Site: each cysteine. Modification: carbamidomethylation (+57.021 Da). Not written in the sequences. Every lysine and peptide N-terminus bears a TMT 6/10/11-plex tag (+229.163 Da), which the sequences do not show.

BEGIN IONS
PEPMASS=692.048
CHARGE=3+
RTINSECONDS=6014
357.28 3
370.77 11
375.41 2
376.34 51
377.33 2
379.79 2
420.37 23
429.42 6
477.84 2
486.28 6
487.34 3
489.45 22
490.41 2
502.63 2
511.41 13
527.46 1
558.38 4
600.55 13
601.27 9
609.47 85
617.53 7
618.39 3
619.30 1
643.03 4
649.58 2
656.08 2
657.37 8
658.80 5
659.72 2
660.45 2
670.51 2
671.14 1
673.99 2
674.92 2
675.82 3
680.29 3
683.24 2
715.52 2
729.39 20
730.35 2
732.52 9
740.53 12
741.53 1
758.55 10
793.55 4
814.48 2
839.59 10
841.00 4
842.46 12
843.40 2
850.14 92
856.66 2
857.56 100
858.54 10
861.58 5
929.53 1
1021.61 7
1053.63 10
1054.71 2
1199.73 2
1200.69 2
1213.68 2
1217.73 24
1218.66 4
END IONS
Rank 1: QEAVTVPVCEDQLK
Confidence: very strong
Not ruled out: none
Mods: only the fixed ones | Chemical formula: C84[13C]8H154N20[15N]2O29S | Intensity explained: 82% | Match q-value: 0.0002 | Protein: Serine/threonine-protein kinase SMG1 (SMG1, Q96Q15) | Position in protein: 2730-2743 | Taxon: Homo sapiens | Order taken from the database: Q1-A3
Interpreted peaks:
b6: 857.56
b13^2+: 850.14
y8^2+: 609.47
y1: 376.34
y8: 1217.73
y2: 489.45
b11^2+: 729.39
y8-H2O^2+ or y3-NH3: 600.55
y6^2+: 511.41
b5-H2O: 740.53
b6 isotope: 858.54
b6-H2O: 839.59
b5: 758.55
b8: 1053.63
y4: 732.52
b4: 657.37
y6: 1021.61
y3: 617.53
y5: 861.58
y8 isotope: 1218.66
b13-H2O^2+: 841.00
b3: 558.38
b12^2+: 793.55
y3 isotope: 618.39
b7^2+: 477.84
y1 isotope: 377.33
b8 isotope: 1054.71
y8-H2O: 1199.73
y2 isotope: 490.41
b9: 1213.68
y8-H2O isotope: 1200.69
b5-H2O isotope: 741.53

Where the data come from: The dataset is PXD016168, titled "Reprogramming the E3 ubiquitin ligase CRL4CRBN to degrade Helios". The sample under study is from Homo sapiens. Sample conditions: run type: fraction series; strain: Jurkat; material: cells; health: T-cell acute lymphoblastic leukemia cell line; time: 4 hours; tmt channels: vehicle (DMSO) x3, ALV1 1 µM, ALV2 1 µM; fraction: 15. Proteins were digested with trypsin. The instrument in this experiment was Orbitrap Fusion Lumos; ions were fragmented by CID. MS2 resolution: low (0.5 m/z tolerance).